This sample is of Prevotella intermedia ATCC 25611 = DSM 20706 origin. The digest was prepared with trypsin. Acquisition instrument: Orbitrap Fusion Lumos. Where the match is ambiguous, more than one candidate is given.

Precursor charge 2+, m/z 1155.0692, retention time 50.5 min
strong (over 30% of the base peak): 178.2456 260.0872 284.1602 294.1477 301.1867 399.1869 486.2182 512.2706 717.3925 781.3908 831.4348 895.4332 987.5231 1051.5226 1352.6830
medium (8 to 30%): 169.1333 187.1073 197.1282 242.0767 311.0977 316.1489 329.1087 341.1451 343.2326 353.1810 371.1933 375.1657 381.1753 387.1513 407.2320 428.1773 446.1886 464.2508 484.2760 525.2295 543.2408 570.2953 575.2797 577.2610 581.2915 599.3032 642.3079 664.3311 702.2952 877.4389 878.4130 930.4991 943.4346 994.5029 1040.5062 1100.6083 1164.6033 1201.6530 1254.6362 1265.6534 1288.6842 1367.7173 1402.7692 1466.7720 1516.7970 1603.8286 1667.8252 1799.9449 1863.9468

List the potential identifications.
DGSVSPVSDISTLGVNPNYLM[Oxidation]K
Confidence in the match: very high, 99%
Next best: none in contention

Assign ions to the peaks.
294.15 [y2], 407.23 [y3], 570.30 [y4], 781.39 [y6], 895.43 [y7], 994.50 [y8], 1051.52 [y9], 1164.60 [y10], 1265.65 [y11], 1352.68 [y12], 1667.83 [y15], 1863.95 [y17], 260.09 [b3], 446.19 [b5], 543.24 [b6], 642.31 [b7], 343.23 [y3-CH4SO], 717.39 [y6-CH4SO], 831.43 [y7-CH4SO], 878.41 [y7-NH3], 930.50 [y8-CH4SO], 987.52 [y9-CH4SO], 1100.61 [y10-CH4SO], 1201.65 [y11-CH4SO], 1288.68 [y12-CH4SO], 1516.80 [y14-CH4SO], 1603.83 [y15-CH4SO], 1799.94 [y17-CH4SO], 242.08 [b3-H2O], 341.15 [b4-H2O], 428.18 [b5-H2O], 525.23 [b6-H2O], 169.13 [int PV-CO], 187.11 [int SV], 197.13 [int PV], 284.16 [int VSP], 316.15 [int SDI], 371.19 [int SVSP], 375.17 [int PNY], 399.19 [int PVSD], 512.27 [int PVSDI], 599.30 [int PVSDIS]

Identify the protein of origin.
Trypsin (D2S45_05970, A0A3R7WHD5), residues 440 to 461 (other genes whose proteins hold it: 4).